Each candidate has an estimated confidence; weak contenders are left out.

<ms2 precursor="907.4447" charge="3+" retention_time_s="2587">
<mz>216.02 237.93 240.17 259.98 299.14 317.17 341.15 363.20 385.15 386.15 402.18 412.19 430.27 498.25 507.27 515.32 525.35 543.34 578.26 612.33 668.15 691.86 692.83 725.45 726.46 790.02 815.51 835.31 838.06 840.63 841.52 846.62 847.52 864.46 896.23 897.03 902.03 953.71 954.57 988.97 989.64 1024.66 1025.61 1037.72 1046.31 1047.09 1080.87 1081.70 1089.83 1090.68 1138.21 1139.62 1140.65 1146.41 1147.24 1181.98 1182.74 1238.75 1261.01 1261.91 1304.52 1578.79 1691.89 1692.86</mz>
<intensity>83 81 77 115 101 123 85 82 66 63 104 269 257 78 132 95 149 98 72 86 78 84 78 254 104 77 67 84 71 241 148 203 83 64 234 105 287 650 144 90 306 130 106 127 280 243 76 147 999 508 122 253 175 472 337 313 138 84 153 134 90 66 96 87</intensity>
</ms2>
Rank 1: LSGTALSNADVNGD(-18.01)GQVDALDFATMKK
P(correct): 0.75
Other contenders: LSGTALSNAD(-18.01)VNGDGQVDALDFATMKK - 0.05
Too few site-determining ions to place the modification firmly.
Measured neutral mass: 2719.312 Da
Matched peaks, assuming the first:
240.17 b3-H2O
341.15 b4-H2O
363.20 y6^2
412.19 b5-H2O
430.27 b5
507.27 y4
515.32 a6 or b11^2
525.35 b6-H2O
543.34 b6
578.26 y5
612.33 b7-H2O
725.45 y6
815.51 b9
846.62 y16^2
896.23 y17^2
953.71 y18^2
988.97 y19^2
1024.66 y9
1025.61 y9+i
1046.31 y20^2
1089.83 y21^2
1139.62 y10
1140.65 y10+i
1146.41 y22^2
1181.98 y23^2
1238.75 y11
1261.01 y25^2
1304.52 y26^2
1691.89 y16
1692.86 y16+i

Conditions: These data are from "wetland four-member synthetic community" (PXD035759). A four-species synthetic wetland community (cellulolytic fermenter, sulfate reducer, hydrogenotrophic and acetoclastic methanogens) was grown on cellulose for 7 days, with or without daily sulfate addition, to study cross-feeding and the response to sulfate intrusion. Cell pellets lysed in SDS/DTT buffer at 60 °C, TCA/acetone precipitation, filter-aided sample preparation with Trypsin/LysC digestion; 2D-LC-MS/MS, label-free, on an Orbitrap instrument. Sample conditions: organism: Ruminiclostridium cellulolyticum + Desulfovibrio vulgaris + Methanospirillum hungatei + Methanosaeta concilii; strain: H10 + Hildenborough + JF-1 + GP6; material: cells (quad-culture cell pellet); medium: modified VM medium with 10 g/L cellulose. enzyme=trypsin. Instrument = LTQ Orbitrap Elite; fragmentation = HCD. MS2 resolution: low (0.5 m/z tolerance).